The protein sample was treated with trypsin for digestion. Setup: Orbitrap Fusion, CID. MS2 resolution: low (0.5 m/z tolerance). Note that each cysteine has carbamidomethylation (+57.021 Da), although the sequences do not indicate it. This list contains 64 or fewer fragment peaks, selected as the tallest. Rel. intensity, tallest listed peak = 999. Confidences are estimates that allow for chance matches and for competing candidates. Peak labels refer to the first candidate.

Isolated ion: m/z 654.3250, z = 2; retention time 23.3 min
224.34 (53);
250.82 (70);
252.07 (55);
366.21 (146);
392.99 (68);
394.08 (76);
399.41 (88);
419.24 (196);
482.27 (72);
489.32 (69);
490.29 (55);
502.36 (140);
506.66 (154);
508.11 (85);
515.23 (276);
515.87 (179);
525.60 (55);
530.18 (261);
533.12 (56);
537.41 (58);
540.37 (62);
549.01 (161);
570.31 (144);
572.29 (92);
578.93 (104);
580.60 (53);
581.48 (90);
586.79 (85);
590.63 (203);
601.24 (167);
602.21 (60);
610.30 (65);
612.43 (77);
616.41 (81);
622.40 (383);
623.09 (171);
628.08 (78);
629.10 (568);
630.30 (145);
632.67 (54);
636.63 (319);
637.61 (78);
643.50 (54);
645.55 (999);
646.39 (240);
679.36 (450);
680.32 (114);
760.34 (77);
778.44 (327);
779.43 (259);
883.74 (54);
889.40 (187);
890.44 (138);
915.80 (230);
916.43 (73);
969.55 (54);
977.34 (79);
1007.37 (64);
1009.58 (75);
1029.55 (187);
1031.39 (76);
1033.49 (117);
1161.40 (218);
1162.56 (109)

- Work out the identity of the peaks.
  y4 419.24
y6 679.36
y7 778.44
y9 1029.55
y9^2 515.23
b4 530.18
b5 629.10
b6 760.34
b7 889.40
b9 1033.49
b10 1161.40
precursor-H2O^2 645.55
b5 13C 630.30
y6 13C 680.32
b7 13C 890.44
b10 13C 1162.56

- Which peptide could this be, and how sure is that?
  * FMNHVMESGKK 99%